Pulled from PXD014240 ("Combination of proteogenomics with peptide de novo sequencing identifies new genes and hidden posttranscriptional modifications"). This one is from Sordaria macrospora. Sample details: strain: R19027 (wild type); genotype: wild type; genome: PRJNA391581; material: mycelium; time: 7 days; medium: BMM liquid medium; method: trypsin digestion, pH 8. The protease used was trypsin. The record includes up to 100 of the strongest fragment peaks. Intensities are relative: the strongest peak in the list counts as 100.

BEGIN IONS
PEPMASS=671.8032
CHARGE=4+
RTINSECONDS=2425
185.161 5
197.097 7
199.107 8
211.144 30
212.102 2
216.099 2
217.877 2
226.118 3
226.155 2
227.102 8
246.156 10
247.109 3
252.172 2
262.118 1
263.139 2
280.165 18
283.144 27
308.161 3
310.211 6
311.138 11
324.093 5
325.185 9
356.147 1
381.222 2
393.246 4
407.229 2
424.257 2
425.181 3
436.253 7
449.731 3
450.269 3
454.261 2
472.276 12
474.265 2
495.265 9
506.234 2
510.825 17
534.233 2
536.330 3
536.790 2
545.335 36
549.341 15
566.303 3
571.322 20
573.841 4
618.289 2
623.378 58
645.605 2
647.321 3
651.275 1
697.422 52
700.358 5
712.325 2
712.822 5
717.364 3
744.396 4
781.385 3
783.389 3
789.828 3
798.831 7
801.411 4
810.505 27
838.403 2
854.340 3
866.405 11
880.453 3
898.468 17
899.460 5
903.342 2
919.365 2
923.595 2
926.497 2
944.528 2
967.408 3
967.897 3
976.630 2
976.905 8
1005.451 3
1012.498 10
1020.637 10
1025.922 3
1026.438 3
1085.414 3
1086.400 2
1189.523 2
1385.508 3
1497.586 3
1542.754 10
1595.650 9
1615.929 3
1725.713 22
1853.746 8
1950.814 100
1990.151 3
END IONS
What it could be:
#1 YFNPLVPEEGDGGRDGDGNEAGGPHK 90%
Modifications: none; Molecular formula: C114H166N34O42; Monoisotopic mass: 2683.1899 Da; Precursor error: -2.3 ppm; Bonds covered: 9 of 25; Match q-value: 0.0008; Protein match: Peptidase M20 domain-containing protein 2 (SMACR_07765, A0A8S8ZP68); Protein positions: 337-362; Taxon: Sordaria macrospora
Assignments: 212.102 -> internal GGP, 283.144 -> a2, 310.211 -> internal PLV, 311.138 -> b2, 325.185 -> internal NPL, 381.222 -> y3, 425.181 -> b3, 495.265 -> y5, 566.303 -> y6, 618.289 -> b5-NH3, 712.325 -> y15(2+), 717.364 -> b6-NH3, 789.828 -> y17-NH3(2+), 854.340 -> y18-NH3(2+), 866.405 -> y9, 967.408 -> y20-NH3(2+), 1853.746 -> y19, 1950.814 -> y20